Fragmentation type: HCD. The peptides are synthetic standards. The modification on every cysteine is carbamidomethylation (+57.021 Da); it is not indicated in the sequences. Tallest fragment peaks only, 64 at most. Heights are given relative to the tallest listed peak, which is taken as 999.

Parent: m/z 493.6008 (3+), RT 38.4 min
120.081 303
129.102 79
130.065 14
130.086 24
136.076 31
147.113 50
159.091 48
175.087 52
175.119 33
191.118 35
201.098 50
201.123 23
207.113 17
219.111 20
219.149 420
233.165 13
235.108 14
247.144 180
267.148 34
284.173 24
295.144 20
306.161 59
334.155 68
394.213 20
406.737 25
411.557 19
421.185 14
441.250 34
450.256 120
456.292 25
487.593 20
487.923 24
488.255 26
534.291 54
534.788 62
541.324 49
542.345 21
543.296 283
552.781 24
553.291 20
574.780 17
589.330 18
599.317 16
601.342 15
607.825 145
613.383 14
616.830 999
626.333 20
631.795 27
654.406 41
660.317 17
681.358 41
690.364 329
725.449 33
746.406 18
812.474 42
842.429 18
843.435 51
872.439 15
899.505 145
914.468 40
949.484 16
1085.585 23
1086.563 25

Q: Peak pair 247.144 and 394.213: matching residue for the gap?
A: The gap is 147.069, which matches phenylalanine (F), residue mass 147.068.

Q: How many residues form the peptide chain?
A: It contains 12 residues.

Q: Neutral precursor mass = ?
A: 1477.781 Da, from (m/z − 1.00728) × 3.

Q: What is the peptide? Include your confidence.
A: VFFWSSALTRHK
Match confidence: 0.99

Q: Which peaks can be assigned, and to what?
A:
y1: 147.11
y2: 284.17
y4: 541.32
y5: 654.41
y6: 725.45
y7: 812.47
y7^2+: 406.74
y8: 899.51
y8^2+: 450.26
y9: 1085.59
y9^2+: 543.30
y10^2+: 616.83
y10^3+: 411.56
y11^2+: 690.36
b2: 247.14
b3: 394.21
y1-H2O: 129.10
y1-NH3: 130.09
y2-NH3: 267.15
y8-H2O^2+: 441.25
y9-H2O^2+: 534.29
y9-NH3^2+: 534.79
y10-H2O^2+: 607.83
y11-H2O^2+: 681.36
a2: 219.15
prec-H2O^3+: 487.59
prec-NH3^3+: 487.92
internal FF: 295.14
internal FW-CO: 306.16
internal FW: 334.16
internal FWS: 421.19
imm(F): 120.08
imm(W): 159.09
prec-NH3^3+ 13C: 488.26